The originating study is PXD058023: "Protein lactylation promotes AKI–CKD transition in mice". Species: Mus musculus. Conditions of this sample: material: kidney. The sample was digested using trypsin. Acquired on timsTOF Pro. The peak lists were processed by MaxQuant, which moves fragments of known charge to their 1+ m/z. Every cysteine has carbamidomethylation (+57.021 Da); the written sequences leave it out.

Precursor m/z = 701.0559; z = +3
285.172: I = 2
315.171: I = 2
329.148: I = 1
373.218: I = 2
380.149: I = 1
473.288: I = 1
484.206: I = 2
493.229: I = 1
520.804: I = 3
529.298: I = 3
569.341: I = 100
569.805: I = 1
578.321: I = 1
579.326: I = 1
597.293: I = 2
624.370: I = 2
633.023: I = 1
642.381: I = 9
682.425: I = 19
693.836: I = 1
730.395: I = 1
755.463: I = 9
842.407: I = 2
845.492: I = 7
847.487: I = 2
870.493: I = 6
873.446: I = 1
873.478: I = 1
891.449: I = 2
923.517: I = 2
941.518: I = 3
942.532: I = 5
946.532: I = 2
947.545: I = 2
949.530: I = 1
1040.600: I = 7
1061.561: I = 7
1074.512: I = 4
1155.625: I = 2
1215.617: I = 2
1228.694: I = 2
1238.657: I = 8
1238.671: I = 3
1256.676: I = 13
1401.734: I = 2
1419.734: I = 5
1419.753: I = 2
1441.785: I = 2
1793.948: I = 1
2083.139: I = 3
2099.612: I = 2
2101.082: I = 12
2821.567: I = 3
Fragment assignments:
373.218 y3
569.341 y5
285.172 y5^2
682.425 y6
845.492 y7
946.532 y8
1061.561 y9
730.395 y13^2
315.171 b3
529.298 b4
642.381 b5
755.463 b6
870.493 b7
941.518 b8
1040.600 b9
520.804 b9^2
1155.625 b10
578.321 b10^2
1256.676 b11
1419.734 b12
1441.785 y13-H2O
949.530 y16-NH3^2
624.370 b5-H2O
923.517 b8-H2O
569.805 b10-NH3^2
1238.657 b11-H2O
1401.734 b12-H2O
493.229 internal DTYI
Proposed peptides:
1. SVQK[hydroxyisobutyryl]LLDAVDTYIPVPTR (confidence 50%)
Measured neutral mass: 2100.146 Da